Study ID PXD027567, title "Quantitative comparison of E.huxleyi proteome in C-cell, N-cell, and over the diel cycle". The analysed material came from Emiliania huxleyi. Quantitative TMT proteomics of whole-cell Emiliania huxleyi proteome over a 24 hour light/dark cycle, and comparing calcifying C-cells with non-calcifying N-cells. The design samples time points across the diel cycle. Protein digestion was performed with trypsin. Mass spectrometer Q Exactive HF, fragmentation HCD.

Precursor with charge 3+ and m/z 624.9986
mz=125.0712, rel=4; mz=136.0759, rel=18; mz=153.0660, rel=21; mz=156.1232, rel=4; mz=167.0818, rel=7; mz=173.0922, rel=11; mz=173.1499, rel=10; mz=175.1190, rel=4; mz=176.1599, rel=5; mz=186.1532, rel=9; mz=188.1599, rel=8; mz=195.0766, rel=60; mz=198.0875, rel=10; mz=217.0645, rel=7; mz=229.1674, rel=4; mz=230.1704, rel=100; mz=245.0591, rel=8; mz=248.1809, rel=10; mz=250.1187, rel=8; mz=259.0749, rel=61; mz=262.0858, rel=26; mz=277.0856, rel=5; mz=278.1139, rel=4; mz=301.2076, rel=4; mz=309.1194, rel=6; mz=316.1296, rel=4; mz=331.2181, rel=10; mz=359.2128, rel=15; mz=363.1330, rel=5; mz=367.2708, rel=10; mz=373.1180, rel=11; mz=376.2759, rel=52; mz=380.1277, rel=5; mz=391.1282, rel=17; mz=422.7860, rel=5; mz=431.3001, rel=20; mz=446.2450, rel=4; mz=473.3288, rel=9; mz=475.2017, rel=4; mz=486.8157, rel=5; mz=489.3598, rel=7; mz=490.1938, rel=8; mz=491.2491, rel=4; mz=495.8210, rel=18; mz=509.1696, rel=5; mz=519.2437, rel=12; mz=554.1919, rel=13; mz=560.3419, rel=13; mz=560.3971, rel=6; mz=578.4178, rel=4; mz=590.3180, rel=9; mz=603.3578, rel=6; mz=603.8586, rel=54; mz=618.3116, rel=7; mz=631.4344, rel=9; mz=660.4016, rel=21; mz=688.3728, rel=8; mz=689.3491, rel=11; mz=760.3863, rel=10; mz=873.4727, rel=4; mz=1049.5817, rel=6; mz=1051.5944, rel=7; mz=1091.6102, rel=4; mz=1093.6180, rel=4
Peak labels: 136.0759 imm Y | 230.1704 intact tag | 259.0749 b2-H2O | 277.0856 b2 | 363.1330 a3 | 367.2708 y2^2+ | 373.1180 b3-H2O | 376.2759 y1 | 391.1282 b3 | 422.7860 y3-NH3^2+ | 431.3001 y3^2+ | 486.8157 y4-H2O^2+ | 490.1938 b4-CH4SO | 495.8210 y4^2+ | 554.1919 b4 | 560.3419 y5^2+ | 603.8586 y6^2+ | 660.4016 y7^2+
Candidate: (+42.01)-SM(+15.99)NYISEEQK(+229.16)K(+229.16)
Reliability: 99%
Modified residues: acetylation on the N-terminus, oxidation on M2, a TMT 6/10/11-plex tag on K10 and a TMT 6/10/11-plex tag on K11
Chemical formula: C75[13C]8H135N17[15N]2O27S
Share of listed intensity explained: 52%
Source protein: Small ribosomal subunit protein uS2 (EHUX00137_LOCUS29396, R1E369)
Order taken from the database: S1-M2